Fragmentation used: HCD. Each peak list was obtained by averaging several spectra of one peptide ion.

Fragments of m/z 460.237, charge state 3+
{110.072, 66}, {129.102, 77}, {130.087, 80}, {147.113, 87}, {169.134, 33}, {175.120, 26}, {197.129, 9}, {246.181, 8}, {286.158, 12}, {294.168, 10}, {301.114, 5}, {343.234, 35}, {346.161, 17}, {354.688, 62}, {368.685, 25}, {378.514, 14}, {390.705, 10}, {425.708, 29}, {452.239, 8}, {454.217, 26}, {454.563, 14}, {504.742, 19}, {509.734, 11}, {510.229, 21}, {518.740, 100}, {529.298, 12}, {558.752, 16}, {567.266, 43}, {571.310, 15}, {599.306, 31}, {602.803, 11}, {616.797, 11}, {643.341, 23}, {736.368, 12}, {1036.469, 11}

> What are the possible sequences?
#1 HRTGFHNGEPVK (confidence 0.99)

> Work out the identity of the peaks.
* 110.072 = imm. H
* 129.102 = y1-H2O
* 130.087 = y1-NH3
* 147.113 = y1
* 169.134 = internal-PV-CO
* 197.129 = internal-PV
* 246.181 = y2
* 294.168 = b2
* 301.114 = internal-NGE
* 343.234 = y3
* 368.685 = b6^2
* 390.705 = y7^2
* 425.708 = b7^2
* 452.239 = b4
* 454.217 = b8^2
* 454.563 = precursor-NH3^3
* 509.734 = b9-H2O^2
* 510.229 = b9-NH3^2
* 518.740 = b9^2
* 529.298 = y5
* 558.752 = b10-NH3^2
* 567.266 = b10^2
* 571.310 = a5
* 599.306 = b5
* 616.797 = b11^2
* 643.341 = y6
* 736.368 = b6
* 1036.469 = b9

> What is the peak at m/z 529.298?
m/z 529.298 corresponds to y5, i.e. the last 5 residues (GEPVK), charge 1+.

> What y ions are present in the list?
y1, y2, y3, y5, y6 and y7.